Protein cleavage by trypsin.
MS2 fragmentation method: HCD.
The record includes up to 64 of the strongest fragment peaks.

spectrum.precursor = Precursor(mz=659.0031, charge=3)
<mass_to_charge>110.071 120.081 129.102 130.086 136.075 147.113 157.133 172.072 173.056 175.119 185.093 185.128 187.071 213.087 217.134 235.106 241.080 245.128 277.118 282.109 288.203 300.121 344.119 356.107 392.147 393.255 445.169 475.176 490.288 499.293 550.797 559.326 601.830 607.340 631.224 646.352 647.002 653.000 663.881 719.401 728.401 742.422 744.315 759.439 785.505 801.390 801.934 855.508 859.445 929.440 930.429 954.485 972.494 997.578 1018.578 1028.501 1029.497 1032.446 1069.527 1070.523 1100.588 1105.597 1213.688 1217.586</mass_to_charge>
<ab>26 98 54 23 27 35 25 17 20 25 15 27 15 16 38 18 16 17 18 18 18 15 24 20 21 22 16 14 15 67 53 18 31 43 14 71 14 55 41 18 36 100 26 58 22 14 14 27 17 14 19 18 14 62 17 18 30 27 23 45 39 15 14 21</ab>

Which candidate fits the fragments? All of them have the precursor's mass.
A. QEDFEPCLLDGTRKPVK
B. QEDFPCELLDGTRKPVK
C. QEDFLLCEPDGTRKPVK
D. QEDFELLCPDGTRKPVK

Answer: D, QEDFELLCPDGTRKPVK. Ion matches (b and y): 7 for A, 6 for B, 8 for C and 12 for D.

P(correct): 99%
Annotation:
Imm-F 120.081
y9++ 499.293
y9 997.578
prec-H2O+++ 653.000
y1-H2O 129.102
y10++ 550.797
y11++ 607.340
y12++ 663.881
y10 1100.588
y13++ 728.401
y1 147.113
b6-H2O 744.315
y1-NH3 130.086
y7++ 393.255
y7 785.505
internal EDF 392.147
internal DG 173.056
b3-NH3 356.107
y13-H2O++ 719.401
internal FE 277.118
y15++ 859.445
b2-NH3 241.080
internal PD 213.087
y9-H2O++ 490.288
internal PD-CO 185.093
y14++ 801.934